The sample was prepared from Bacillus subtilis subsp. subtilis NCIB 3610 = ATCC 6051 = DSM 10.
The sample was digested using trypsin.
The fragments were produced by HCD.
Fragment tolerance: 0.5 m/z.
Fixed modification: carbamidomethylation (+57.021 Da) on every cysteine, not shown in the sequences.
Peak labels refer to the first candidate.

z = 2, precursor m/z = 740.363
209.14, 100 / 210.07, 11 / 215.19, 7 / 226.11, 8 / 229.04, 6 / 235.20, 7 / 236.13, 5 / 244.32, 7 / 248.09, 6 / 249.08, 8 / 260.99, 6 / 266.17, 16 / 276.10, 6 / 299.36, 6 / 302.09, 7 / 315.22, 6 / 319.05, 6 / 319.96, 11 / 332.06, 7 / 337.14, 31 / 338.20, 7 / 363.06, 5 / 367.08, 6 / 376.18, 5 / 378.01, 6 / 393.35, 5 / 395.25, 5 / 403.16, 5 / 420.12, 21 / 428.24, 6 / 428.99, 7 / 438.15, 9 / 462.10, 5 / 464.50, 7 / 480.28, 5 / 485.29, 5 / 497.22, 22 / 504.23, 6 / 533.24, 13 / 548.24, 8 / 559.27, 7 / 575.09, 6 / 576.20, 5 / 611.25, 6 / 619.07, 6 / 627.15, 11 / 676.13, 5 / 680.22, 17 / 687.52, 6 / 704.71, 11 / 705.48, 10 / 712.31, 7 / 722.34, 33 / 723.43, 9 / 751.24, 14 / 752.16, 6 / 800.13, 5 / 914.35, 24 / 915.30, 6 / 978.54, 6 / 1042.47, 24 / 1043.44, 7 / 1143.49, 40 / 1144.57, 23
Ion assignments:
363.06  y3
533.24  y5
680.22  y6
751.24  y7
376.18  y7++
914.35  y8
1042.47  y9
1143.49  y10
704.71  y12++
209.14  b2
337.14  b3
438.15  b4
403.16  y4-NH3
319.05  b3-H2O
319.96  b3-NH3
548.24  b5-H2O
712.31  b6-NH3
420.12  y4 or b4-H2O
752.16  y7 M+1
915.30  y8 M+1
1144.57  y10 M+1
Match: AHQTQYAFIGMGR
Assignment confidence: 99%
Close rivals: none found
Mods: none
Chemical formula: C65H98N20O18S
Matched intensity: 54%
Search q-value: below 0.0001
From protein: Penicillin V acylase (yxeI, P54948)
Location: 47-59
Taxon: Bacillus subtilis
Neutral mass: 1478.711 Da